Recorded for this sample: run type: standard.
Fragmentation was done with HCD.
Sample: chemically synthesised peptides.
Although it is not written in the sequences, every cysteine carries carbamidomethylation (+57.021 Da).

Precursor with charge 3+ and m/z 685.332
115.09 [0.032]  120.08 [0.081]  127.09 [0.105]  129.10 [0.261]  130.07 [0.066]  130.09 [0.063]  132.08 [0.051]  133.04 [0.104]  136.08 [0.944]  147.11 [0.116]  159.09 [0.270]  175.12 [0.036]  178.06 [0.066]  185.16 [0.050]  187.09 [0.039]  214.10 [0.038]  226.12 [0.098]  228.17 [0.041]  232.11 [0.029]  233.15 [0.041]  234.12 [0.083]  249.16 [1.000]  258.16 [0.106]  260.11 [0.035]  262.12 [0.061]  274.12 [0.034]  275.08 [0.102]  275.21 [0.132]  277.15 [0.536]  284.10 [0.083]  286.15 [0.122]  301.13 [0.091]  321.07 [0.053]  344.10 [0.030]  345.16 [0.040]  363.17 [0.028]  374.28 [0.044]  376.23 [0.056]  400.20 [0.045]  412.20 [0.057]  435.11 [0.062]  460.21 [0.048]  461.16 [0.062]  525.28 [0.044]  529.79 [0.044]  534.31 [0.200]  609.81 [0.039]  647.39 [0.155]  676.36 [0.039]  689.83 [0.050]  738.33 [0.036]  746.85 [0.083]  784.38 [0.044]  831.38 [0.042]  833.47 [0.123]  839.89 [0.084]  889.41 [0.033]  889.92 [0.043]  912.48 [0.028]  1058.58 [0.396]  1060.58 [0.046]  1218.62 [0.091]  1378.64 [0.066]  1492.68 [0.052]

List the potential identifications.
#1 YLVWNCCPQWLCVKK (confidence 99%)

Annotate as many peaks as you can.
249.16 = a2+, 136.08 = imm. Y, 277.15 = b2+, 1058.58 = y8+, 159.09 = imm. W, 129.10 = y1-H2O+, 534.31 = y4+, 647.39 = y5+, 275.21 = y2+, 833.47 = y6+, 286.15 = int. VW, 147.11 = y1+, 258.16 = int. VW-CO, 133.04 = imm. C(cam), 275.08 = int. NC, 226.12 = int. PQ, 1218.62 = y9+, 301.13 = int. WN, 839.89 = y12++, 746.85 = y11++, 1378.64 = y10+, 130.09 = y1-NH3+, 461.16 = int. WNC, 412.20 = int. PQW, 376.23 = b3+, 321.07 = int. CC, 1492.68 = y11+, 689.83 = y10++, 400.20 = int. VWN, 529.79 = y8++, 374.28 = y3+, 525.28 = int. PQWL, 784.38 = int. PQWLCV, 831.38 = y12-NH3++, 228.17 = int. VK, 609.81 = y9++, 738.33 = y11-NH3++, 260.11 = int. CV, 274.12 = int. LC, 232.11 = int. CV-CO

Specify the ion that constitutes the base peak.
That's a2+ at m/z 249.16, in other words the first 2 residues (YL), charge 1+, minus CO.